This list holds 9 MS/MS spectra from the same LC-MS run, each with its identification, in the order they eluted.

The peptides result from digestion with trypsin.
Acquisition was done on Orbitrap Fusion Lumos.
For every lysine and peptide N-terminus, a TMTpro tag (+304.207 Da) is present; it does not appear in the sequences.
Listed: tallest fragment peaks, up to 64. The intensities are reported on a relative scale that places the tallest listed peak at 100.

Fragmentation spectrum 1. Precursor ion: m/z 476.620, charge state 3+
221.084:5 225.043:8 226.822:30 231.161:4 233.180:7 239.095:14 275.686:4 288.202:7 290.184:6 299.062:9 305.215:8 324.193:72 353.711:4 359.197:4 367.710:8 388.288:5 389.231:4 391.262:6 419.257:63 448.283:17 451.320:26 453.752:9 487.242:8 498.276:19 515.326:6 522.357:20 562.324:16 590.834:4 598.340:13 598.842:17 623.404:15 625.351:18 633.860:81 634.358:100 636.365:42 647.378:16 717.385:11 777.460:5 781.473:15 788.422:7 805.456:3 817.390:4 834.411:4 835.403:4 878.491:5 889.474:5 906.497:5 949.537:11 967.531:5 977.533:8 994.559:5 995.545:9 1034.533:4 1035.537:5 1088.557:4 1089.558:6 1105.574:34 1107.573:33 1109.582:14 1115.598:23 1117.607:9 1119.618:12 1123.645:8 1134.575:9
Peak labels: 324.193 = b3²⁺ | 451.320 = y1 | 522.357 = y2 | 647.378 = b3 | 623.404 = y3 | 781.473 = y5 | 717.385 = b4-NH3 | 949.537 = a7 | 453.752 = b6²⁺ | 305.215 = tag ion | 977.533 = b7 | 367.710 = b4²⁺ | 788.422 = b5-NH3 | 515.326 = b2-NH3 | 906.497 = b6 | 889.474 = b6-NH3 | 967.531 = y7 | 878.491 = y6-H2O | 231.161 = b1²⁺ | 359.197 = b4-NH3²⁺ | 805.456 = b5
Top candidate: RADSATAK - near certain
Molecular formula: C48[13C]14H108N14[15N]4O19

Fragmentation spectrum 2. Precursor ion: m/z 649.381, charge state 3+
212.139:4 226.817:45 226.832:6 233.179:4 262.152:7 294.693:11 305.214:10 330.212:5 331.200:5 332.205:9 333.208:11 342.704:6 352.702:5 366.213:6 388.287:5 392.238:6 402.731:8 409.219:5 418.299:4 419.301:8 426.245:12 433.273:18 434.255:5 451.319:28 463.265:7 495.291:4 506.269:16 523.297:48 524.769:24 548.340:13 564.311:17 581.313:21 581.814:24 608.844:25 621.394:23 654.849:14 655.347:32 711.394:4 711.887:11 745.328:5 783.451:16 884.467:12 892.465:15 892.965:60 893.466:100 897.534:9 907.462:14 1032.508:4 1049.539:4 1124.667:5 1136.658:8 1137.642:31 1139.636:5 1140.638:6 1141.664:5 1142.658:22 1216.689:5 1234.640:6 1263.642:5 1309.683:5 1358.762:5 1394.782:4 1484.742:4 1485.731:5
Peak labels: 451.319 = y1 | 608.844 = b8²⁺ | 294.693 = y2²⁺ | 305.214 = tag ion | 402.731 = b4²⁺ | 1216.689 = b8 | 1124.667 = y8-H2O | 1358.762 = b10 | 330.212 = y3²⁺
Top candidate: RDIDLALDAAHK - very likely
Molecular formula: C73[13C]14H146N20[15N]4O25

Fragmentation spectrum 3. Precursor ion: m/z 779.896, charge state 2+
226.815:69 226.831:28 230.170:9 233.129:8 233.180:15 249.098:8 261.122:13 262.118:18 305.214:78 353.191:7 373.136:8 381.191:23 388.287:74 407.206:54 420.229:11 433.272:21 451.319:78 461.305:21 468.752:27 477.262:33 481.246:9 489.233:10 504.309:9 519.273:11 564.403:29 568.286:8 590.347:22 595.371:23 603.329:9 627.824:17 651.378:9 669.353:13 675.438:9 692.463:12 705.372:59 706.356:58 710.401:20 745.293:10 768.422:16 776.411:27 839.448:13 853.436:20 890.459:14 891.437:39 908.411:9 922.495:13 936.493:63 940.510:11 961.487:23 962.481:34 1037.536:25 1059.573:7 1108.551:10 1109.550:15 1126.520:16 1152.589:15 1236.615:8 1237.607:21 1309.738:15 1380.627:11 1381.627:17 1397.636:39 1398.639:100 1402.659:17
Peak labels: 305.214 = tag ion | 706.356 = y6 | 407.206 = y3 | 433.272 = b1 | 853.436 = b5 | 1126.520 = y10 | 1152.589 = b8 | 651.378 = b3 | 504.309 = b2 | 908.411 = y8
Top candidate: QAFSDALDMTR - very likely
Molecular formula: C60[13C]7H108N16[15N]2O22S

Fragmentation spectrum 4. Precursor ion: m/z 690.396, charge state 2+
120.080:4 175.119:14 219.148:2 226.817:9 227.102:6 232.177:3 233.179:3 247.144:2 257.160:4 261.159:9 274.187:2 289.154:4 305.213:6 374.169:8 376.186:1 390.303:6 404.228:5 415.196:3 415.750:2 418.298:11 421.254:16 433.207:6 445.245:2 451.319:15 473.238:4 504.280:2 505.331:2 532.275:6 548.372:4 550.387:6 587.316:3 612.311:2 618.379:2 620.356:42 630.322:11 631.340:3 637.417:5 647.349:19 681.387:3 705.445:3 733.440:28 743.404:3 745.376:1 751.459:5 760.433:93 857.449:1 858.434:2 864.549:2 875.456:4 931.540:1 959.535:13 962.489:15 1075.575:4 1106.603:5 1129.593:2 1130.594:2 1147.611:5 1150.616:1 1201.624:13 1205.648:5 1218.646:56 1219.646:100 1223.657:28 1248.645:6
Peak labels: 760.433 = y6 | 620.356 = b3 | 733.440 = b4 | 647.349 = y5 | 421.254 = y3 | 962.489 = y8 | 175.119 = y1 | 959.535 = b6 | 630.322 = y5-NH3 | 418.298 = b1 | 374.169 = int PEF | 305.213 = tag ion | 390.303 = a1 | 227.102 = int PE | 1106.603 = b7 | 404.228 = y3-NH3 | 473.238 = y8-NH3²⁺ | 257.160 = y2-NH3 | 875.456 = y7 | 120.080 = imm F | 743.404 = y6-NH3 | 681.387 = precursor-H2O²⁺ | 705.445 = a4 | 274.187 = y2 | 505.331 = b2 | 858.434 = y7-NH3 | 247.144 = int FV | 219.148 = int FV-CO | 376.186 = int EFV | 857.449 = y7-H2O | 931.540 = a6
Top candidate: ISDIPEFVR - near certain
Molecular formula: C57[13C]7H103N13[15N]2O18

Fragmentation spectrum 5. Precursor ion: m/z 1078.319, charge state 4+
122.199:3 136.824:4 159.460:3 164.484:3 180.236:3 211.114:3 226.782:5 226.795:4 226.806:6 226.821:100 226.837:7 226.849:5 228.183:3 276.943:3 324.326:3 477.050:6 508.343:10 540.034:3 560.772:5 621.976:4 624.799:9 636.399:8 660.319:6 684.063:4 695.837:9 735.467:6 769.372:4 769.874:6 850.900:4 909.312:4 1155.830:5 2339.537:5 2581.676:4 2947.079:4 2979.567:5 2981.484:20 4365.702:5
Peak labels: 508.343 = y2 | 695.837 = b10²⁺ | 624.799 = b8²⁺ | 636.399 = y3 | 769.874 = b11²⁺ M+1 | 660.319 = b9²⁺ | 735.467 = y4 | 560.772 = b7²⁺ | 769.372 = b11²⁺ | 850.900 = b12²⁺
Top candidate: YGENSHQQAAFYIEENVKEASVATATQVQGK - very likely
Molecular formula: C171[13C]21H300N44[15N]6O61

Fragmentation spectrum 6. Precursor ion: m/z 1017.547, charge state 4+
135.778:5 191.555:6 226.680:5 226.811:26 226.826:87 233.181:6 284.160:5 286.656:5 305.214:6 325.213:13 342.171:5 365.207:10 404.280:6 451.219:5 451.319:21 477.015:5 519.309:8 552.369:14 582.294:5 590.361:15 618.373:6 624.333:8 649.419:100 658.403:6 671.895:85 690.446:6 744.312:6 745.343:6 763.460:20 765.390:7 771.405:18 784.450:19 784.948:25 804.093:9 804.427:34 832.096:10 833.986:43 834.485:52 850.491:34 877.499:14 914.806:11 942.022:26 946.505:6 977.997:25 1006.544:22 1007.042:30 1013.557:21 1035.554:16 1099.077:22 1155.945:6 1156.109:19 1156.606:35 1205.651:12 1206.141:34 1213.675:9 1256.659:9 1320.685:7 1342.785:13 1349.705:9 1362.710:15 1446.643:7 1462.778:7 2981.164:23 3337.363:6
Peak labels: 649.419 = y3 | 671.895 = b6²⁺ | 834.485 = b10²⁺ M+1 | 833.986 = b10²⁺ | 1156.606 = b16²⁺ M+1 | 850.491 = y5 | 1007.042 = b13²⁺ M+1 | 942.022 = b12²⁺ | 784.948 = b9²⁺ M+1 | 1099.077 = b15²⁺ | 1006.544 = b13²⁺ | 451.319 = y1 | 1013.557 = y6 | 763.460 = y4 | 784.450 = b9²⁺ | 1156.109 = b16²⁺ | 590.361 = b5²⁺ | 877.499 = b11²⁺ | 552.369 = y2 | 325.213 = y3²⁺ | 1342.785 = b6 | 1213.675 = y8 | 519.309 = b2 | 1320.685 = b19²⁺ | 618.373 = b3 | 404.280 = b1 | 305.214 = tag ion | 451.219 = int SLYS
Top candidate: VDVEKYPGAVSEEGQNVTETISLYSNPTK - near certain
Molecular formula: C161[13C]21H291N37[15N]6O60

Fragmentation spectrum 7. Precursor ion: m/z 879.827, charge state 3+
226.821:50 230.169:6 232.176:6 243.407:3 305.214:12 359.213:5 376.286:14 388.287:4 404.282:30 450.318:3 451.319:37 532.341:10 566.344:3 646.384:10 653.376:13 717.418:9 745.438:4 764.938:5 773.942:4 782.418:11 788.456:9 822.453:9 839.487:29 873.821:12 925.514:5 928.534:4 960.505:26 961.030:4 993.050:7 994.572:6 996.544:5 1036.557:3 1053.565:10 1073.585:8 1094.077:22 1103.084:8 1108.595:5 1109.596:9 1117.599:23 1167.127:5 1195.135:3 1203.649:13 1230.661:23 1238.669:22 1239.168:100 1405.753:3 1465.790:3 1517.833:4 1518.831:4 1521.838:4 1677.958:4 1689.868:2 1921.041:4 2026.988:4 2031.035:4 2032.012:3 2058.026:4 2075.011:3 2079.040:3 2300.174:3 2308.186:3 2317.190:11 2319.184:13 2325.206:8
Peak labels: 451.319 = y1 | 404.282 = b1 | 839.487 = y12²⁺ | 960.505 = b7 | 1117.599 = y18²⁺ | 1094.077 = b18²⁺ | 376.286 = a1 | 653.376 = y3 | 305.214 = tag ion | 873.821 = precursor-H2O³⁺ | 782.418 = y4 | 1053.565 = y17²⁺ | 532.341 = b2 | 646.384 = b3 | 717.418 = b4 | 788.456 = b5 | 1109.596 = y7 | 822.453 = b13²⁺ | 1073.585 = b8 | 993.050 = b16²⁺ | 994.572 = y6 | 1108.595 = y18-H2O²⁺ | 925.514 = y14²⁺ | 764.938 = b12²⁺ | 996.544 = y16²⁺ | 1921.041 = y15 | 773.942 = y11-H2O²⁺ | 1677.958 = y12 | 928.534 = b15²⁺ | 961.030 = y15²⁺ | 566.344 = y2 | 1036.557 = b17²⁺
Top candidate: VQNAAGDIVSLRDVIESDK - near certain
Molecular formula: C101[13C]14H195N27[15N]4O38

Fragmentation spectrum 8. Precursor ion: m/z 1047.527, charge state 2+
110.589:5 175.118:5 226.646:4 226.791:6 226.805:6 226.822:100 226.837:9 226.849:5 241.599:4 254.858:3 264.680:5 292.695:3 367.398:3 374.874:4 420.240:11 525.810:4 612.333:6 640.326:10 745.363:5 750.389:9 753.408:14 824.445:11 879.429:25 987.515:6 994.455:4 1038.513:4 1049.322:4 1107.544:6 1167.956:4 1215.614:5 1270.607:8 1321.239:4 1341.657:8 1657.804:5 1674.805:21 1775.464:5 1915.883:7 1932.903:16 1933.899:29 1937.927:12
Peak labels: 879.429 = y7 | 1674.805 = y14 | 753.408 = b4 | 420.240 = b1 | 824.445 = b5 | 640.326 = b3 | 750.389 = y6 | 1270.607 = y10 | 1107.544 = y9 | 612.333 = a3 | 987.515 = b6 | 175.118 = y1 | 1215.614 = b8 | 1038.513 = precursor-H2O²⁺ | 994.455 = y8
Top candidate: DGYIAYIDELYNANR - near certain
Molecular formula: C88[13C]7H141N21[15N]2O30

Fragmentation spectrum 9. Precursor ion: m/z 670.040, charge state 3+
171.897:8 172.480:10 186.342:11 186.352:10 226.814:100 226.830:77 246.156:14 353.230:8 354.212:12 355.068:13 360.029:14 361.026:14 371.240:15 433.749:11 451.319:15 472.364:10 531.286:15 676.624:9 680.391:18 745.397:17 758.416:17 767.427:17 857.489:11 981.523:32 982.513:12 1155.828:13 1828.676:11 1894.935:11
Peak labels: 981.523 = b6 | 680.391 = b3 | 758.416 = y7 | 767.427 = b4 | 531.286 = y5 | 246.156 = y2 | 857.489 = y8
Top candidate: FVESVDVAVNLGIDAR - very likely
Molecular formula: C83[13C]7H147N21[15N]2O28